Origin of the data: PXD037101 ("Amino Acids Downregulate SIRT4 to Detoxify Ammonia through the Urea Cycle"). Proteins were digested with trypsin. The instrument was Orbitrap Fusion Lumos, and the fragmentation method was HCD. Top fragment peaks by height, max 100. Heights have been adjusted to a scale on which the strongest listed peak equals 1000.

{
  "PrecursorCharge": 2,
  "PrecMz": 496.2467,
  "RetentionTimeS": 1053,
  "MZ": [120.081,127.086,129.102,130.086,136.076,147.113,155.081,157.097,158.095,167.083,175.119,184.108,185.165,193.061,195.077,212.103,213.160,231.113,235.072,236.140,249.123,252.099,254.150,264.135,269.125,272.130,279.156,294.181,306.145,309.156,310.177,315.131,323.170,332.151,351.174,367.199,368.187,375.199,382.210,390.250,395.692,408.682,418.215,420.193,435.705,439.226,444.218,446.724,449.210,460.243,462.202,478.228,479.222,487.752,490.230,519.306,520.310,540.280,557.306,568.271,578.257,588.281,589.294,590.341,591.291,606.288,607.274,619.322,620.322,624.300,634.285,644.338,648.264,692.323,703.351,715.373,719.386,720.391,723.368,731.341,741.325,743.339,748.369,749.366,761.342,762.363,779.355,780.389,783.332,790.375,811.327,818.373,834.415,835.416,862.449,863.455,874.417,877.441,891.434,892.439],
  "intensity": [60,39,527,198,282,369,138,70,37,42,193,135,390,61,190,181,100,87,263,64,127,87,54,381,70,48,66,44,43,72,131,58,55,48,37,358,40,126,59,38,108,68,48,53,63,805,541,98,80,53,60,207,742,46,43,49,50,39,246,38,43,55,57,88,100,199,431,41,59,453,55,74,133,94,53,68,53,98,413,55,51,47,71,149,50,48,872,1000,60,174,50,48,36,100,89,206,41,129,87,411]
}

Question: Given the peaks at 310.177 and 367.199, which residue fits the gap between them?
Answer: The two peaks differ by 57.022; this matches glycine (G), residue mass 57.021.

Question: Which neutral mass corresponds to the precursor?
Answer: The neutral mass is 990.479 Da, from (m/z − 1.00728) × 2.

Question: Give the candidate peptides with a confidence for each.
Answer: NPGVQEGYK
Match confidence: 99%
Alternative assignments: n/a

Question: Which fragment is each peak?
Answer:
147.113  y1
310.177  y2
367.199  y3
624.300  y5
723.368  y6
780.389  y7
877.441  y8
439.226  y8++
212.103  b2
269.125  b3
129.102  y1-H2O
130.086  y1-NH3
478.228  y4-H2O
606.288  y5-H2O
195.077  b2-NH3
252.099  b3-NH3
479.222  b5-NH3
184.108  a2
127.086  internal PG-CO
155.081  internal PG
157.097  internal GV
254.150  internal PGV
315.131  internal QEG
382.210  internal PGVQ
568.271  internal PGVQEG
136.076  imm(Y)
Probably co-isolated: VISTTDAER [z=2] - y1 175.119, b2 213.160, y3 375.199, y4 490.230, y6 692.323, y7 779.355, y8 892.439